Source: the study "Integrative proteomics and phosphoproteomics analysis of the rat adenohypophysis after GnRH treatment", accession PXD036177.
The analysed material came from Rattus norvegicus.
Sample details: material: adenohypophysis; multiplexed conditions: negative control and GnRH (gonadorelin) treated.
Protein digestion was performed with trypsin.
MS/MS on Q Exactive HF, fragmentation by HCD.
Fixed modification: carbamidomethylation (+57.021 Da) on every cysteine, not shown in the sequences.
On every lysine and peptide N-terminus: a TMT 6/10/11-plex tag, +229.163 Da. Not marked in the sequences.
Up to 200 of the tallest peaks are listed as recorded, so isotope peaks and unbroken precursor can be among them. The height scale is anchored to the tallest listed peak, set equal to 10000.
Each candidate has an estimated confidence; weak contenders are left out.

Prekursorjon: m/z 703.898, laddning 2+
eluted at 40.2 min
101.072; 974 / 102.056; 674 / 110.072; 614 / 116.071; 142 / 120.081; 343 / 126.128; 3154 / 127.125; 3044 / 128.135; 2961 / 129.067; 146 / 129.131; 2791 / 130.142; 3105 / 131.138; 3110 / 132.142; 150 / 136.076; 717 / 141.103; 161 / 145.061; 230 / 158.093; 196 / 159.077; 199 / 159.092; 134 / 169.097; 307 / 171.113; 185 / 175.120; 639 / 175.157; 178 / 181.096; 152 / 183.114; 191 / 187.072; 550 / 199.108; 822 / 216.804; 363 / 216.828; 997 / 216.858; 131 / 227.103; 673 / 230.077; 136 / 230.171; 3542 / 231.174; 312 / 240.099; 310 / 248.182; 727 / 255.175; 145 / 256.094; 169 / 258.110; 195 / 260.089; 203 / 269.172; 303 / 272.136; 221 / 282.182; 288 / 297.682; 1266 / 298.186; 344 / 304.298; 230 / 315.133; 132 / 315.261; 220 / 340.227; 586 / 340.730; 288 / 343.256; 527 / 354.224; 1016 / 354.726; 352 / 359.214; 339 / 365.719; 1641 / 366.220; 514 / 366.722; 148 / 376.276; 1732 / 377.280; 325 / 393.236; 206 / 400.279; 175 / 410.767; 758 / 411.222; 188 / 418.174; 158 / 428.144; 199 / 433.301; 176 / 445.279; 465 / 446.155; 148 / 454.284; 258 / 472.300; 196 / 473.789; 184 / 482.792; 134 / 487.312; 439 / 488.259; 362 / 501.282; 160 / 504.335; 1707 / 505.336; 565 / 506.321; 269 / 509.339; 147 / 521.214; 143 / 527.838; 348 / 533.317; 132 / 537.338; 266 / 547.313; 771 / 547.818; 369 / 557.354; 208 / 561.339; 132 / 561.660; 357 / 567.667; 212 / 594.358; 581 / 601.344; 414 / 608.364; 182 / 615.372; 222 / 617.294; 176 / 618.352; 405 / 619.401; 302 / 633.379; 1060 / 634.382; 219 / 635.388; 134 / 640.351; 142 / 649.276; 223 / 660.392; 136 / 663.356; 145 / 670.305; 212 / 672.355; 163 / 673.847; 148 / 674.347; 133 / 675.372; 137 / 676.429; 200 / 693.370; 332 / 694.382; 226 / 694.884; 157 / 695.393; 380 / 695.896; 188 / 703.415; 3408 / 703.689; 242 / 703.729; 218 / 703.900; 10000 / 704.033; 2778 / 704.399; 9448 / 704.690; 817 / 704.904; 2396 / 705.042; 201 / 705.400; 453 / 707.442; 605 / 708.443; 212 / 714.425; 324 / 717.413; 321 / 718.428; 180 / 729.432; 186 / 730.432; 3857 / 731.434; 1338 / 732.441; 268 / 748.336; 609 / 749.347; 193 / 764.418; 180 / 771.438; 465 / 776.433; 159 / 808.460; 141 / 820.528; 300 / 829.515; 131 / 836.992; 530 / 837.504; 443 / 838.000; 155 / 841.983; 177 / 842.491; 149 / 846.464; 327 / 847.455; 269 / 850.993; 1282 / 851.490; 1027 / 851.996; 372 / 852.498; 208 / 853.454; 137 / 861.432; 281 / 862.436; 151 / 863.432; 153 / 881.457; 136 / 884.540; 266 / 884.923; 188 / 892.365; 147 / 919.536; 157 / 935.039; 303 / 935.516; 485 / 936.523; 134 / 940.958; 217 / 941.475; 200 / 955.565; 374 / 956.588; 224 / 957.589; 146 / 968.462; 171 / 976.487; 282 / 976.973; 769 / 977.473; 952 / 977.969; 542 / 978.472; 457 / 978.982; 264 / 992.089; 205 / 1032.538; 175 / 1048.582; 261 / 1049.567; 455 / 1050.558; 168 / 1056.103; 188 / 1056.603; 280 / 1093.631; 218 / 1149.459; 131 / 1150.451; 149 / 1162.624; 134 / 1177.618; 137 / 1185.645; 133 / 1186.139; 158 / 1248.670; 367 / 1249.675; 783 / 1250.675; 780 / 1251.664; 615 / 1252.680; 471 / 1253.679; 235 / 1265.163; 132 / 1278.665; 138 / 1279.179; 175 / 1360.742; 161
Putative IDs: {"EELIGIAYNR": "90%"}
Elemental formula: C60[13C]4H104N15[15N]O19 | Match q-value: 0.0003 | Observed mass: 1405.781 Da
Fragment ions:
703.900 precursor^2
704.399 precursor^2 isotope
230.171 cleaved tag
126.128 reporter
131.138 reporter
130.142 reporter
127.125 reporter
128.135 reporter
129.131 reporter
704.904 precursor^2 2nd isotope
136.076 Imm-Y
102.056 Imm-E
175.120 y1
771.438 b5
705.400 precursor^2 3rd isotope
601.344 b3
695.393 precursor-17^2
955.565 b7
488.259 b2
359.214 b1
693.370 y6
714.425 b4
231.174 cleaved tag isotope
884.540 b6
1048.582 y9
272.136 y2-17
158.093 y1-17
695.896 precursor-17^2 isotope
919.536 y8
132.142 reporter isotope
Probably co-isolated: LGHGLLSGEYSKPALESGDGEQVPEQK (5+, m/z 703.39): y1 376.276, b2 400.279, y2 504.335, b3 537.338, b4 594.358, y3 633.379, b5 707.442, y4 730.432, b6 820.528, b9 1093.631